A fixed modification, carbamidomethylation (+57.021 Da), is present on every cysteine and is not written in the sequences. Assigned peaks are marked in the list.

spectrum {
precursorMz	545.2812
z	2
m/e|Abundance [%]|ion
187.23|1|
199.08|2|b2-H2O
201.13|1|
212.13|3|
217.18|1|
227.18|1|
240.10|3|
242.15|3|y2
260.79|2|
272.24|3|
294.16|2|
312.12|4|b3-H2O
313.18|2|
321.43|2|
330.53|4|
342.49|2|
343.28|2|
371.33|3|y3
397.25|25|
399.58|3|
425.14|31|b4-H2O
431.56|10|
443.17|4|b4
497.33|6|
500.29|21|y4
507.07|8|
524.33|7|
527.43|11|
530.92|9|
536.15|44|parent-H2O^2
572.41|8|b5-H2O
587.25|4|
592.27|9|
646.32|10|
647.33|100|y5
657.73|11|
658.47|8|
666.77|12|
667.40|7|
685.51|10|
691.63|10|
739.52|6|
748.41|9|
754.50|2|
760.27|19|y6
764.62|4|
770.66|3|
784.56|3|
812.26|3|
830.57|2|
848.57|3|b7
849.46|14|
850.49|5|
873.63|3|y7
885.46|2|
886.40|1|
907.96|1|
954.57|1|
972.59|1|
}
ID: ESLIFEESK(+8.01)
Confidence in the match: almost certain
Other contenders: n/a
Mods: a heavy SILAC label on K9
Calculated monoisotopic mass: 1088.5481 Da
Bond coverage: 6 of 8
From protein: Valine--tRNA ligase (valS, A6QHJ8)
Protein's organism: Staphylococcus aureus
Residues the ladder does not order: E1-S2, S8-K9

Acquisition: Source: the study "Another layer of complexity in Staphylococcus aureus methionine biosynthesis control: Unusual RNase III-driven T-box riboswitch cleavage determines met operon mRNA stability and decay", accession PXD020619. Source organism: Staphylococcus aureus subsp. aureus str. Newman. The sample: strain: Newman; material: cells; medium: chemically defined medium without methionine; treatment: methionine addition after methionine deprivation; dose: 10 mM methionine. The digesting enzyme was trypsin. The fragment scans are low resolution (about ±0.5 m/z).